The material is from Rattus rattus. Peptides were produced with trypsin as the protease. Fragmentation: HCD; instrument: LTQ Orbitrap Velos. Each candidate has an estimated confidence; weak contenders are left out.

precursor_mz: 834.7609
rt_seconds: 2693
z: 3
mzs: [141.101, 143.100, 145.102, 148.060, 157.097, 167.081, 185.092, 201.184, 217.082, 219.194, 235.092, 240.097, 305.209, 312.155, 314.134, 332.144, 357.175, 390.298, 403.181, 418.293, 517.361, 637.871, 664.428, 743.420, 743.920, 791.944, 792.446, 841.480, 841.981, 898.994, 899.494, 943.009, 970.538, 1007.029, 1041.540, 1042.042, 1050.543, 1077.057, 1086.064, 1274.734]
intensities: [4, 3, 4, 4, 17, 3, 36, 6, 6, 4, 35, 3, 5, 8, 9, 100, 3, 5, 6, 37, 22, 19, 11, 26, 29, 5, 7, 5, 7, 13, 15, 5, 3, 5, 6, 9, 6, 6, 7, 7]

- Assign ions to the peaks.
  148.060 is y1+, 235.092 is y2+, 332.144 is y3+, 403.181 is y4+, 418.293 is b1+, 517.361 is b2+, 664.428 is b3+, 1274.734 is b8+, 637.871 is b8++, 743.420 is b10++, 791.944 is b11++, 841.480 is b12++, 898.994 is b13++, 1007.029 is b15++, 1050.543 is b16++, 1086.064 is b17++, 217.082 is y2-H2O+, 314.134 is y3-H2O+, 1041.540 is b16-H2O++, 1042.042 is b16-NH3++, 1077.057 is b17-H2O++, 390.298 is a1+, 157.097 is internal PS-CO, 167.081 is internal PS-H2O, 185.092 is internal PS, 312.155 is internal PVD, 305.209 is tag ion, 743.920 is b10++ 13C, 792.446 is b11++ 13C, 841.981 is b12++ 13C, 899.494 is b13++ 13C

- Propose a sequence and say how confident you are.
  {"(itraq8)-LVFPERIDPNPVDSESAPSE": "99%"}